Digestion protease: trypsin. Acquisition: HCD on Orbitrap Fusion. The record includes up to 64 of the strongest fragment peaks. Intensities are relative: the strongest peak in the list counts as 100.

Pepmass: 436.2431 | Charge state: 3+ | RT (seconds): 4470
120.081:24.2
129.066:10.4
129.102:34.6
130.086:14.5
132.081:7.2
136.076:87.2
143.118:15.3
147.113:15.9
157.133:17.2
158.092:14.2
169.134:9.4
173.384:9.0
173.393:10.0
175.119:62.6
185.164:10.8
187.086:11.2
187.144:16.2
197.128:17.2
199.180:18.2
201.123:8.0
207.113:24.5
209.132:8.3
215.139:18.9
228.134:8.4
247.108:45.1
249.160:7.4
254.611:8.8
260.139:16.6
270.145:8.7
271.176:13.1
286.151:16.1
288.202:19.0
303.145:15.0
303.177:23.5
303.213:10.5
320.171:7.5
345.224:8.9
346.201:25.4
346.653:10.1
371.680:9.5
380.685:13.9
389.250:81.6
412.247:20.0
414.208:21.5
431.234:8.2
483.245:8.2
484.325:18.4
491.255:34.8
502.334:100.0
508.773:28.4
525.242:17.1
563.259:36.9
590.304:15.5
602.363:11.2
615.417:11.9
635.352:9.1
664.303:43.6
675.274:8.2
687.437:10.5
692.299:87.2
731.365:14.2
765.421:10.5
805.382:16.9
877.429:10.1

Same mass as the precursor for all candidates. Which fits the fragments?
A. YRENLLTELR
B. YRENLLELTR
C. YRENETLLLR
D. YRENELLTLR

Answer: D
Matched b and y fragment ions: 4 for A, 4 for B, 7 for C and 10 for D.

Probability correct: 99%
Interpreted peaks: {"imm Y": 136.076, "y1-NH3": 158.092, "y1": 175.119, "internal LT-CO": 187.144, "internal LT-H2O": 197.128, "internal LT": 215.139, "y2-NH3": 271.176, "internal RE": 286.151, "y2": 288.202, "b2-NH3": 303.145, "b2": 320.171, "b5++": 346.653, "y3": 389.250, "y4-H2O": 484.325, "y4": 502.334, "b4": 563.259, "y5": 615.417, "a5": 664.303, "b5-NH3": 675.274, "b5": 692.299, "b6": 805.382}